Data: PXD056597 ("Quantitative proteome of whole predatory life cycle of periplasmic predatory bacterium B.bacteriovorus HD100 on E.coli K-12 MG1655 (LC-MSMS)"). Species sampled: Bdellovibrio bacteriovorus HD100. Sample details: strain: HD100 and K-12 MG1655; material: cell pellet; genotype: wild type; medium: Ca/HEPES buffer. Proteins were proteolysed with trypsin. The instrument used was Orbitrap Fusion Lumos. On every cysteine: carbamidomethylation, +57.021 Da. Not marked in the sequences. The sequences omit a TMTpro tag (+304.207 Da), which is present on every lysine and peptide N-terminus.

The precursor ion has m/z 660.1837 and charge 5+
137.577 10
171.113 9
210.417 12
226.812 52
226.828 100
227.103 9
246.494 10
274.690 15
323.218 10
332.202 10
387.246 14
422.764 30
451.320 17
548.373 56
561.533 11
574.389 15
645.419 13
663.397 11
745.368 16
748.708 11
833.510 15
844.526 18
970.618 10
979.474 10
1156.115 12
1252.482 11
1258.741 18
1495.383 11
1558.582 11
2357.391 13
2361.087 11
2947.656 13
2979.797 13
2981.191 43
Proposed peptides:
#1 VGIAQAIVSDPEVLILDEPTVGLDPK | 0.90
PTMs: only the fixed ones
Elemental formula: C137[13C]14H252N30[15N]4O46
Theoretical neutral mass: 3295.8776 Da
Precursor mass error: +1.4 ppm
Intensity explained: 29%
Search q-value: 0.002
Source protein: ATP-binding protein of ABC transporter (gldA, Q6MP43)
Position in protein: 141-166
Protein's organism: Bdellovibrio bacteriovorus
Neutral mass: 3295.882 Da
Peak labels:
mz,ion
274.69,y(2)++
332.20,y(3)++
451.32,y(1)
548.37,y(2)
574.39,b(3)
645.42,b(4)
663.40,y(3)
833.51,y(5)
844.53,b(6)
1258.74,b(10)